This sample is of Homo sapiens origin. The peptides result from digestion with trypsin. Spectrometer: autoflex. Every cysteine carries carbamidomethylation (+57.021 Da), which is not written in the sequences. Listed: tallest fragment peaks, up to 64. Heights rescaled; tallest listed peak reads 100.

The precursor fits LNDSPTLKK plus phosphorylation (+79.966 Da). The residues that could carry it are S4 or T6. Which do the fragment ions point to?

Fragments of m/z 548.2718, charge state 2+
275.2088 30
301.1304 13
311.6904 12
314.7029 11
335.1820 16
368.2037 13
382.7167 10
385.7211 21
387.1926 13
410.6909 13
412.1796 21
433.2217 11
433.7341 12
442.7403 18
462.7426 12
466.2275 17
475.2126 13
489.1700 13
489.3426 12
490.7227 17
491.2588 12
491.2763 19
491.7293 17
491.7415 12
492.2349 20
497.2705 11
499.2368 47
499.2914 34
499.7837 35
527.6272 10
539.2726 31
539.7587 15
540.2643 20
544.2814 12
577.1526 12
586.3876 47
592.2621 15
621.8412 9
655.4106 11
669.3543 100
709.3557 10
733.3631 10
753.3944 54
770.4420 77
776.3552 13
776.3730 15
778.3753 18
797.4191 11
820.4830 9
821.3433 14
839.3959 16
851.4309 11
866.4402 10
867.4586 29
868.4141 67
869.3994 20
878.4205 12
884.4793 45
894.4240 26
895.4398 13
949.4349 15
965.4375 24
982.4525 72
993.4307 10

Modified at S4: LNDS(ph)PTLKK. y4 at 489.3426 and y5 at 586.3876 can be explained by S4 but not by T6.

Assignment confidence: 99%
Marked peaks: 275.2088 y2, 385.7211 y7-H3PO4²⁺, 412.1796 b4-H3PO4, 442.7403 y8-H3PO4²⁺, 489.3426 y4, 491.7293 y8²⁺, 492.2349 y8²⁺ 13C, 499.2914 precursor-H3PO4²⁺, 539.2726 precursor-H2O²⁺, 539.7587 precursor-NH3²⁺, 586.3876 y5, 655.4106 y6-H3PO4, 753.3944 y6, 770.4420 y7-H3PO4, 821.3433 b7, 868.4141 y7, 884.4793 y8-H3PO4, 949.4349 b8, 965.4375 y8-NH3, 982.4525 y8